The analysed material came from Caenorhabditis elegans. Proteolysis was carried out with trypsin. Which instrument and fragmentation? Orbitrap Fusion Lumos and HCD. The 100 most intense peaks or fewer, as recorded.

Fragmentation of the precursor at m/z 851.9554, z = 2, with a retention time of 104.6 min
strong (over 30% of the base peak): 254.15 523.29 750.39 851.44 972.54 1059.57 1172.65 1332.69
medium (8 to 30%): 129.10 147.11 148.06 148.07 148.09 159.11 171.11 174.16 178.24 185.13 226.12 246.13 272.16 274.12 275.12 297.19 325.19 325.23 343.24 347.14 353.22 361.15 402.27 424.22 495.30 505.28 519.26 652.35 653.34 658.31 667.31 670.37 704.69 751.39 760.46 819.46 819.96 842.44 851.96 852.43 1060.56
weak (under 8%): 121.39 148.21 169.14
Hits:
- IASVC[+57.0215]ISPDSTAVAIAK (0.99)
Mods: carbamidomethylation on C5; Chemical formula: C73H127N19O25S; Monoisotopic mass: 1701.8971 Da; Cleavages seen: 9 of 16; From protein: FHA domain-containing protein (edc-4, A0A8S4QCB9)
Peaks accounted for:
mz,ion
129.10,y1-H2O+
147.11,y1+
171.11,int AV
185.13,b2+
246.13,int C[+57.0215]I-CO
254.15,b3-H2O+
272.16,b3+
274.12,int C[+57.0215]I
347.14,int SVC[+57.0215]
361.15,int C[+57.0215]IS
402.27,y4+
760.46,y8+
972.54,y10+
1059.57,y11+
1172.65,y12+
1332.69,y13+